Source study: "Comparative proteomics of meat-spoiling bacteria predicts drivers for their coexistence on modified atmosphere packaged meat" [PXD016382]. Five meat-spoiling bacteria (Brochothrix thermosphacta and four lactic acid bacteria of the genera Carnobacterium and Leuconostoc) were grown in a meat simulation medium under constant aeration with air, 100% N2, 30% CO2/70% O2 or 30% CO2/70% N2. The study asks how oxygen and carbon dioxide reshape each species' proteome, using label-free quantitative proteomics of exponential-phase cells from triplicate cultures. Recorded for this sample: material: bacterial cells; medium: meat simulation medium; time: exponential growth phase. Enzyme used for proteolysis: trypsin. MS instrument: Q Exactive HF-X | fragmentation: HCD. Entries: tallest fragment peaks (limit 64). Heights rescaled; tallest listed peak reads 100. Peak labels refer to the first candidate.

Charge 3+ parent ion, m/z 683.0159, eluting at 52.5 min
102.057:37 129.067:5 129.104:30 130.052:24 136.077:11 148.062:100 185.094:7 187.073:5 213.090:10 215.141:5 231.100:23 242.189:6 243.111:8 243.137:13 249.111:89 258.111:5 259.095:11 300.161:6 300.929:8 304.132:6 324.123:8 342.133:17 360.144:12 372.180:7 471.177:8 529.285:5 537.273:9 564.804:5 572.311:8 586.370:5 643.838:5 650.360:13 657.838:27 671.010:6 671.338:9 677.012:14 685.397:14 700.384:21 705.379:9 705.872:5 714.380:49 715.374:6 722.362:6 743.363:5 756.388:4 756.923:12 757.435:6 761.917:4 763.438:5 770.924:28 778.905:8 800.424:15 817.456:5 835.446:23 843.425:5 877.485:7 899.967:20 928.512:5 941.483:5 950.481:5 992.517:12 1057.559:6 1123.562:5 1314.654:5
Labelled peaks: 102.057 = imm. E; 129.067 = int. AG; 130.052 = y1-H2O; 148.062 = y1; 187.073 = int. GE; 215.141 = int. EI-CO; 231.100 = y2-H2O; 242.189 = b2; 243.137 = int. EI; 249.111 = y2; 258.111 = int. EAG; 259.095 = int. EE; 300.161 = int. GEI; 360.144 = y3-H2O; 372.180 = int. LEE; 529.285 = b9(2+); 564.804 = b10(2+); 572.311 = b5; 657.838 = b12(2+); 677.012 = prec-H2O(3+); 685.397 = b6; 705.379 = b13-H2O(2+); 705.872 = b13-NH3(2+); 714.380 = b13(2+); 761.917 = b14-H2O(2+); 770.924 = b14(2+); 800.424 = b7; 835.446 = b15(2+); 899.967 = b16(2+); 928.512 = b8; 941.483 = b17-H2O(2+); 1057.559 = b9
What it could be:
- KLSNEIDKEAGEILEETE | 0.99
Mods: none | Formula: C86H143N21O36 | Monoisotopic mass: 2046.0005 Da | Bond coverage: 13 of 17 | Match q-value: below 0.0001 | Observed mass: 2046.026 Da